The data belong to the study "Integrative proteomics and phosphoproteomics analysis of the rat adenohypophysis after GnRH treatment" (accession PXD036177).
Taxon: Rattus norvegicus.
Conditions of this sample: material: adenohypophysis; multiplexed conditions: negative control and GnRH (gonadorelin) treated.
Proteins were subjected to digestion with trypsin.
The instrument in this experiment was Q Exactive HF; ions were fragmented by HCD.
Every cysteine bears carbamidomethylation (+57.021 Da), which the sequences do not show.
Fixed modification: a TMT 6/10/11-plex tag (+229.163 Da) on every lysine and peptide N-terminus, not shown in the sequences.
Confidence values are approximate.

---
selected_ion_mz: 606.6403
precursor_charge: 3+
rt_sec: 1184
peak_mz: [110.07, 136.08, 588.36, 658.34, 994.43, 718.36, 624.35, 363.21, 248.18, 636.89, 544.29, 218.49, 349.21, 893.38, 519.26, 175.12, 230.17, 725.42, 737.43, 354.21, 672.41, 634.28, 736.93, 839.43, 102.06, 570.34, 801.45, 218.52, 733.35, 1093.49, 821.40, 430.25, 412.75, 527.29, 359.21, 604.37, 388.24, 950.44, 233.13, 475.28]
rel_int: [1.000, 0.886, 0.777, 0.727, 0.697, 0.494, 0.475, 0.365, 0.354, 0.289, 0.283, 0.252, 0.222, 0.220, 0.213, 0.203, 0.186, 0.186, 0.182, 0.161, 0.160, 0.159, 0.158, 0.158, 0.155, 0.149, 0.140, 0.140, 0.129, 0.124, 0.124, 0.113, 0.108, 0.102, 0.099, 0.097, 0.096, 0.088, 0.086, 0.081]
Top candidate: ASISHVTCVDQSER
Certainty: 98%
Modified residues: only the fixed ones | Calculated monoisotopic mass: 1816.8941 Da | Explained intensity: 46% | Cleavages seen: 9 of 13 | Protein: C2CD2-like (C2cd2l, F7EUW3) | Protein's organism: Rattus norvegicus
Peak labels: 102.06 E immonium, 110.07 H immonium, 175.12 y1, 230.17 cleaved tag, 354.21 b5-H2O^2, 363.21 b5^2, 388.24 b2, 412.75 b6^2, 519.26 y4, 570.34 b4-H2O, 588.36 b4, 634.28 y5, 725.42 b5, 733.35 y6, 893.38 y7, 994.43 y8, 1093.49 y9